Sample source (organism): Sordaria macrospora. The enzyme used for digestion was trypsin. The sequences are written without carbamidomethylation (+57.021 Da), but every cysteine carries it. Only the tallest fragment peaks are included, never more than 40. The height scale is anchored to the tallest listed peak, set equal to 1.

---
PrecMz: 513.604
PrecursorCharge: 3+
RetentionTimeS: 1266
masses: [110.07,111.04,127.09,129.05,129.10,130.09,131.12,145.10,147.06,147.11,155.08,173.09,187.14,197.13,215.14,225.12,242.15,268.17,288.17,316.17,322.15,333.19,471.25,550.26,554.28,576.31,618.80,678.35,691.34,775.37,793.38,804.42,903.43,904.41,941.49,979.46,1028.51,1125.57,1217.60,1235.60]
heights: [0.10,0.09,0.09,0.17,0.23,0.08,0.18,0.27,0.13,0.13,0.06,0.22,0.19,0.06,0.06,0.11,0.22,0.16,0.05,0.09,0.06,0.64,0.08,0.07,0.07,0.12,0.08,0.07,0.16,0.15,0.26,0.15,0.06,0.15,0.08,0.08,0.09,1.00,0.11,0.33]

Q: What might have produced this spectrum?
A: ATLQPSHIDKDWK
Conf.: confident

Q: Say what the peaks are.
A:
| m/z | ion |
|---|---|
| 110.07 | imm. H |
| 129.10 | y1-H2O |
| 130.09 | y1-NH3 |
| 145.10 | a2 |
| 147.11 | y1 |
| 155.08 | b2-H2O |
| 173.09 | b2 |
| 187.14 | int. TL-CO |
| 197.13 | int. TL-H2O |
| 215.14 | int. TL |
| 242.15 | int. LQ |
| 268.17 | b3-H2O |
| 316.17 | y2-NH3 |
| 322.15 | int. PSH |
| 333.19 | y2 |
| 471.25 | y7^2 |
| 550.26 | int. PSHID |
| 554.28 | y9-H2O^2 |
| 576.31 | y4 |
| 618.80 | y10-NH3^2 |
| 691.34 | y5 |
| 804.42 | y6 |
| 941.49 | y7 |
| 1028.51 | y8 |
| 1125.57 | y9 |

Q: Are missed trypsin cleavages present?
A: The enzyme failed to cut after K10, giving a count of 1.

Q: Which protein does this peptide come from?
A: Kinesin motor domain-containing protein (SMACR_04212, A0A8S8ZIR7), residues 205 to 217.

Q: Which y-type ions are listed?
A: y1, y2, y4, y5, y6, y7, y8 and y9.

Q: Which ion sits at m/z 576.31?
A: m/z 576.31 is y4: the last 4 residues (KDWK), charge 1+.